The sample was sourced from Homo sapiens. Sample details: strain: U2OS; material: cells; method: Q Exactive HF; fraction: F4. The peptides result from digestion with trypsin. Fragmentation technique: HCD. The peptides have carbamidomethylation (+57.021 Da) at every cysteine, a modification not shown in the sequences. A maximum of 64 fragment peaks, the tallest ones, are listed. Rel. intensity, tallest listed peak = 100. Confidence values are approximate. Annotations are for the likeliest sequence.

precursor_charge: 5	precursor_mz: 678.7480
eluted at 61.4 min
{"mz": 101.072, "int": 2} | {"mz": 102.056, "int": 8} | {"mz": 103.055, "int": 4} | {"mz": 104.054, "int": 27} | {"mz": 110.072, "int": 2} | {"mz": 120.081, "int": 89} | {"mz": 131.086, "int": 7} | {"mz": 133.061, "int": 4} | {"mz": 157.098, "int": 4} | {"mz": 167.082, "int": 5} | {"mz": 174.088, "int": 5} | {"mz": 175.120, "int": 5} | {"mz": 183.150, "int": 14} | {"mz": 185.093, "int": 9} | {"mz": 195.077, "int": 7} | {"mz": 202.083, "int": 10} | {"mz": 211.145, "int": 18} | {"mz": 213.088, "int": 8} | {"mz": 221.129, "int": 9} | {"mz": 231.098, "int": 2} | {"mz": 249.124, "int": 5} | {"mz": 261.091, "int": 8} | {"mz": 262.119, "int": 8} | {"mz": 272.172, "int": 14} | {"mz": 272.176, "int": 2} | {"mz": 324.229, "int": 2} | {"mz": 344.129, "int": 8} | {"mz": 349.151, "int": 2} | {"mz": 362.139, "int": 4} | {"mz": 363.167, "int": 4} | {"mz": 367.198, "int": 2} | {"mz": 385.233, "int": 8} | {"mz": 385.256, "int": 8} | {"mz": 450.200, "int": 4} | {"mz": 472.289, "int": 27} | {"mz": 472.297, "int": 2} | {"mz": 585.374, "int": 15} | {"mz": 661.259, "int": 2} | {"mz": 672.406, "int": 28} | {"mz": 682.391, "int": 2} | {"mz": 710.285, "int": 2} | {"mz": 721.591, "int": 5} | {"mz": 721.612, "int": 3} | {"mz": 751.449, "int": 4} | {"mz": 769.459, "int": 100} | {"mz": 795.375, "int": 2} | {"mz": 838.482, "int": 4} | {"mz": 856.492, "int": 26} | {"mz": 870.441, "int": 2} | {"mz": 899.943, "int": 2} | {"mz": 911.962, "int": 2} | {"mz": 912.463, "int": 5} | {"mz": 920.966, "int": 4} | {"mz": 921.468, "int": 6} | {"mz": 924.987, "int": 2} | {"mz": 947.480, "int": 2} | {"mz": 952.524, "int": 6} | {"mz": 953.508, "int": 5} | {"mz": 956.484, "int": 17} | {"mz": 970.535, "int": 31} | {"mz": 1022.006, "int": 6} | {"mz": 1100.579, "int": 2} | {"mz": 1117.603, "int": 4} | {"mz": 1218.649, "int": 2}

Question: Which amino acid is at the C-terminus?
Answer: Arginine, i.e. R.

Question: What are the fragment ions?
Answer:
y1	175.120
y2	272.172
y3	385.256
y4	472.289
y5	585.374
y6	672.406
y7	769.459
y7 2+	385.233
y8	856.492
y9	970.535
y10	1117.603
y11	1218.649
b2	211.145
b3	324.229
b15 2+	870.441
b16 2+	920.966
b17 2+	956.484
b18 2+	1022.006
y7-H2O	751.449
y8-H2O	838.482
y9-H2O	952.524
y9-NH3	953.508
y10-NH3	1100.579
b16-H2O 2+	911.962
b17-H2O 2+	947.480
a2	183.150
int(SP-CO)	157.098
int(SP-H2O)	167.082
int(NS-CO)	174.088
int(SP)	185.093
int(NS)	202.083
int(ET-H2O)	213.088
int(TF-CO)	221.129
int(ET)	231.098
int(TF)	249.124
int(ME)	261.091
int(FN)	262.119
int(MET-H2O)	344.129
int(FNS)	349.151
int(MET)	362.139
int(TFN)	363.167
int(TFNS)	450.200
Imm-Q	101.072
Imm-E	102.056
Imm-M	104.054
Imm-H	110.072
Imm-F	120.081
b16 2+ isotope	921.468

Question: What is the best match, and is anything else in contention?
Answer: IPLPPHLCRPM(ox)PAQDTAMETFNSPSLSLPR
Assignment confidence: 0.99

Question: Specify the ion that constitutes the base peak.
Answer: The peak at m/z 769.459 is the ion y7, which here means the last 7 residues (PSLSLPR), charge 1+.